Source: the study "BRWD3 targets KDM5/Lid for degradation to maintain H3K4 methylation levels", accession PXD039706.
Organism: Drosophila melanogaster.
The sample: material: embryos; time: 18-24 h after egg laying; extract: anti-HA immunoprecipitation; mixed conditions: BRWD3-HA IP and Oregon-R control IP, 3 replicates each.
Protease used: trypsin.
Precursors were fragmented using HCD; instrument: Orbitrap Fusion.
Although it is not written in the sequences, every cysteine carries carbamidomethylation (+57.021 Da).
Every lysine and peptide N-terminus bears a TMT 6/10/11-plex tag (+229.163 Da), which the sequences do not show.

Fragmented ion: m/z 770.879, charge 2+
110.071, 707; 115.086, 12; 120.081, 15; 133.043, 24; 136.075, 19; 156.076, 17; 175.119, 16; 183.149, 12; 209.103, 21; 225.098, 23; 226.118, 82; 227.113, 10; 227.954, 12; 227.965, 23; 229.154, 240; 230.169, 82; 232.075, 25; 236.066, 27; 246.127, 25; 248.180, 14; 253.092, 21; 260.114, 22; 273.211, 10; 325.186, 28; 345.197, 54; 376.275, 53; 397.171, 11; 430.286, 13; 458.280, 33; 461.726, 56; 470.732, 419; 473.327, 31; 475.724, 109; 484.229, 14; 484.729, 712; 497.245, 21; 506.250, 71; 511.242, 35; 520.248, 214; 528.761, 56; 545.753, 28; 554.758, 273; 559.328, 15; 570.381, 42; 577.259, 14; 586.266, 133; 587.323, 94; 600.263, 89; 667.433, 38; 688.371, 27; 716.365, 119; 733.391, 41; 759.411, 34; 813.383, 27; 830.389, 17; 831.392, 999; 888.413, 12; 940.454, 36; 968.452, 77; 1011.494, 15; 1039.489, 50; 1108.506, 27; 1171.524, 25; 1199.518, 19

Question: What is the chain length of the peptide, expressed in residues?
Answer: Peptide length = 11 residues.

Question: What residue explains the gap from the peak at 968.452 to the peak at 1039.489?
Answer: Peak-to-peak difference 71.037; matches alanine (A), residue mass 71.037.

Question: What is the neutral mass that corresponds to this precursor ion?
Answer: That works out to 1539.743 Da: (m/z − 1.00728) × 2.

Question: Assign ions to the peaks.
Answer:
110.071 → immonium H
133.043 → immonium C(cam)
209.103 → int HA
225.098 → int DH-CO
229.154 → y2
230.169 → intact tag
232.075 → int AC
253.092 → int DH
345.197 → b1
430.286 → a2
458.280 → b2
475.724 → b6-H2O++
484.729 → b6++
511.242 → b7-H2O++
520.248 → b7++
559.328 → a3
587.323 → b3
600.263 → b8++
688.371 → a4
716.365 → b4
813.383 → b5-H2O
831.392 → b5
940.454 → a6
968.452 → b6
1011.494 → a7
1039.489 → b7
1171.524 → a8
1199.518 → b8

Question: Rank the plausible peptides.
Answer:
1. DLEEDHACIPL (confidence 0.99)

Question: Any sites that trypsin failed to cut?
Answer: No site was missed.